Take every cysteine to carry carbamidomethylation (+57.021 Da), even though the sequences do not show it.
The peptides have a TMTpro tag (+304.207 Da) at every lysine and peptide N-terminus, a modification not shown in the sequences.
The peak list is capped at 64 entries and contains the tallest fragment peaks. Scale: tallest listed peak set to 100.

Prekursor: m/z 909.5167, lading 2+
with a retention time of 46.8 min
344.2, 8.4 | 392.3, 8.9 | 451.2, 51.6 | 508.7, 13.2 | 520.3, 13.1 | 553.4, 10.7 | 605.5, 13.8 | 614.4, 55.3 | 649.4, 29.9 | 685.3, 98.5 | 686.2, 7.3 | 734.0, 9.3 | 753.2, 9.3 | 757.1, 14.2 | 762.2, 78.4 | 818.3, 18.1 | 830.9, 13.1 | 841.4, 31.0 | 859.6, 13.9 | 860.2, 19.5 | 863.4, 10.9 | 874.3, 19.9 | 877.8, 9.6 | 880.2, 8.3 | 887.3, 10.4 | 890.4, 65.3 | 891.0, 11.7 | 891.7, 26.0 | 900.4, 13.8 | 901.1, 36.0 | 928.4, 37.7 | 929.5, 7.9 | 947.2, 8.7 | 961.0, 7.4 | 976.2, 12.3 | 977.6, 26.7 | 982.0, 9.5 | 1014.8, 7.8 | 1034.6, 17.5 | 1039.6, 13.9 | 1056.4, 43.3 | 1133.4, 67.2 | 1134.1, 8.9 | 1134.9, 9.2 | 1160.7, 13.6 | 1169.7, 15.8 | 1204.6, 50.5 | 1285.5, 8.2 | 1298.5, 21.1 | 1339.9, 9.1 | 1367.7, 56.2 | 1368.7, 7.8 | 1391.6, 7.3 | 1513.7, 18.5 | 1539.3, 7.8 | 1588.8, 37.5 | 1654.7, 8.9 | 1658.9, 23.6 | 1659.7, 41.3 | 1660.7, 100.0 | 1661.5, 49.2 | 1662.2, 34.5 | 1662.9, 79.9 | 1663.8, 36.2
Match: SQELQSGVAYK (confidence 99%)
Mass error: +0.5 ppm
Explained intensity: 49%
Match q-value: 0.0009
Source protein: Nebulin-related-anchoring protein (NRAP, Q86VF7)
Measured neutral mass: 1817.019 Da
Order not fixed by the main ion series: none
Peak labels: 685.3 is y3; 762.2 is b4; 1133.4 is b8; 890.4 is b5; 1367.7 is b10; 614.4 is y2; 451.2 is y1; 1204.6 is b9; 1056.4 is y7; 928.4 is y6; 841.4 is y5; 649.4 is b3; 977.6 is b6; 1298.5 is y9; 1034.6 is b7; 1169.7 is y8; 900.4 is precursor-H2O++; 520.3 is b2; 392.3 is b1; 929.5 is y6 isotope; 1368.7 is b10 isotope; 686.2 is y3 isotope

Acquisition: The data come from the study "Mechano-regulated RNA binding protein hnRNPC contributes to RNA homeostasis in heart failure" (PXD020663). The biological source of the sample is Homo sapiens. The digesting enzyme was trypsin. How were the spectra acquired? On Orbitrap Fusion Lumos, using CID. Fragment masses are of low resolution, good to about 0.5 m/z.